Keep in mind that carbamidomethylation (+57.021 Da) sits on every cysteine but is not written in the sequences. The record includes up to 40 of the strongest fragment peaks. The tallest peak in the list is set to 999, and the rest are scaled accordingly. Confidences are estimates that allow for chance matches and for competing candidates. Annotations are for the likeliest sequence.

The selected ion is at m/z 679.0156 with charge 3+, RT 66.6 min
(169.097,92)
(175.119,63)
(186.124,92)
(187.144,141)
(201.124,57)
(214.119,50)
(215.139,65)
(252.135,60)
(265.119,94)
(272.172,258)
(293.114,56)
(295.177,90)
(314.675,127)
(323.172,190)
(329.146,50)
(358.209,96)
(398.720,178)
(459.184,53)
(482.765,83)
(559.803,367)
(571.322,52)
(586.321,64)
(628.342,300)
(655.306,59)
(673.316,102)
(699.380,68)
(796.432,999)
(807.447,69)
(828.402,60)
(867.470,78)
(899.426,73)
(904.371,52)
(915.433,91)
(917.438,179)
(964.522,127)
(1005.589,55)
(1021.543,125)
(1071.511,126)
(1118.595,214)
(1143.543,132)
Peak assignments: 175.119: y1 | 628.342: y6 | 314.675: y6++ | 699.380: y7 | 796.432: y8 | 398.720: y8++ | 867.470: y9 | 964.522: y10 | 482.765: y10++ | 1021.543: y11 | 1118.595: y12 | 559.803: y12++ | 215.139: b2 | 673.316: b7 | 917.438: b9 | 1071.511: b11 | 655.306: b7-H2O | 899.426: b9-H2O | 187.144: a2 | 169.097: PA internal | 201.124: LS internal | 252.135: PGP internal | 323.172: PGPA internal
Call: TLSGAQDPFPGPAPAPVEGAR
Confidence in the match: 0.99
Alternative assignments: nothing close
PTMs: none
Formula: C90H139N25O29
Precursor error: +3.9 ppm
Cleavages seen: 10 of 20
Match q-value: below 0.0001
Neutral mass: 2034.025 Da
Order not fixed by the main ion series: T1-L2, S3-D7, P8-F9, P16-A20

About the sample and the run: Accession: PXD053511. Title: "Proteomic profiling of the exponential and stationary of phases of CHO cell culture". Source organism: Cricetulus griseus. Digestion: trypsin. The fragmentation method was HCD, and the measurements were made on Orbitrap Eclipse.